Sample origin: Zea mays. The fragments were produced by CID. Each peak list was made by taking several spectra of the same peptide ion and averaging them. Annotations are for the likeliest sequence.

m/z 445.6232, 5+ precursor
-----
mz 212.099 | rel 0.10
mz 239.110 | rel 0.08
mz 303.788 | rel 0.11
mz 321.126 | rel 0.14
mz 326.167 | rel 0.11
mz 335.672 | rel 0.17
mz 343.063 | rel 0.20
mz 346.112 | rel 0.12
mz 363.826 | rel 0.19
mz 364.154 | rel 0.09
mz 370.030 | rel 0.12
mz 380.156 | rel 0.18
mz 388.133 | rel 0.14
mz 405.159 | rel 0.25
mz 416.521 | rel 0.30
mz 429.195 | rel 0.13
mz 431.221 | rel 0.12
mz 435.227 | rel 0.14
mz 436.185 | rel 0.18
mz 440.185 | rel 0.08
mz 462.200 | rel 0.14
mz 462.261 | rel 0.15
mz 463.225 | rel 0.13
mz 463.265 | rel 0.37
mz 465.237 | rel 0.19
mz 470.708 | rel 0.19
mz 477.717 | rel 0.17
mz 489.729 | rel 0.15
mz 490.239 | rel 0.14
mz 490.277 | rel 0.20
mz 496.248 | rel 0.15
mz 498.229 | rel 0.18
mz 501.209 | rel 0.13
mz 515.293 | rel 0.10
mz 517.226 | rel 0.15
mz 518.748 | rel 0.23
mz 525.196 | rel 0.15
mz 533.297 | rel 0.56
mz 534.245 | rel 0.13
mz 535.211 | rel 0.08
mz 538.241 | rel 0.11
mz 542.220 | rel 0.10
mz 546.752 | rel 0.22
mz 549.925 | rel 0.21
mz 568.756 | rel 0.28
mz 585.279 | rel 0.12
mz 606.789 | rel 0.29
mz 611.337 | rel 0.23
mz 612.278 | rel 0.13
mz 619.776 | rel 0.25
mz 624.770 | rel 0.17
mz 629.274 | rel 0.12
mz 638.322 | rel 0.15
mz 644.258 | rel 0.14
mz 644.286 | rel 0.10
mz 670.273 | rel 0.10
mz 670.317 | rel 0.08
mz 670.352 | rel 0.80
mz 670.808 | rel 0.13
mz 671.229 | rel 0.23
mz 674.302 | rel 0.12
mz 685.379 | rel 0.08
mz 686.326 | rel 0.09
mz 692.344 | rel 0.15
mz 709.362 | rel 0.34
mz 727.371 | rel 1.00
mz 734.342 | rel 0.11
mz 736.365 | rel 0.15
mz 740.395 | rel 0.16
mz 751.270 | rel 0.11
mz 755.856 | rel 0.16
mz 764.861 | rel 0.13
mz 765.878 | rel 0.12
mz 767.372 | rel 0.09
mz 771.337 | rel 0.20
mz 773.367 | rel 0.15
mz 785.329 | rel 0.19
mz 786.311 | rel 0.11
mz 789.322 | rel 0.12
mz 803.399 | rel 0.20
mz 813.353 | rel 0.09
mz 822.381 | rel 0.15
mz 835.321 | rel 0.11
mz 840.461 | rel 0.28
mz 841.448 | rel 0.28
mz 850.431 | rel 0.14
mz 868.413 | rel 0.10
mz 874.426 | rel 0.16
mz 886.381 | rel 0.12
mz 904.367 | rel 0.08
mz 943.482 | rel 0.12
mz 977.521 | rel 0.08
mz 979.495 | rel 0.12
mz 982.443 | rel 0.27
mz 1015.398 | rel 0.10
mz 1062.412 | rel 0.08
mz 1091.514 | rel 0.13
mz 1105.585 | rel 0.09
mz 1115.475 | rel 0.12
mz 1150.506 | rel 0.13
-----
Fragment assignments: y_4 at 462.261, y_5 +A at 533.297, y_6 +H at 670.352, y_6++ at 335.672, y_7 +G at 727.371, y_8 +I at 840.461, y_9 +H at 977.521, y_10 +Q at 1105.585, b_3 +PVE at 326.167, b_4 +H at 463.225, b_9 at 868.413, b_10 +N at 982.443, b_12+++ +HQ at 416.521, b_13+++ +H at 462.200, y_5-H2O at 515.293, y_7-H2O at 709.362, y_12-NH3++ at 670.317, y_15-NH3++ at 755.856, b_7-H2O at 736.365, a_4 at 435.227, internal-EHP at 364.154, internal-HPHG at 429.195, internal-EHPH at 501.209, internal-NHQH at 517.226, y_12-NH3++ isotope at 670.808
Peptide call: PVEHPHGGGNHQHIGHASTVR
Chance of being right: 99%
Modified residues: none
Share of listed intensity explained: 34%
Backbone bonds with an ion: 11 of 20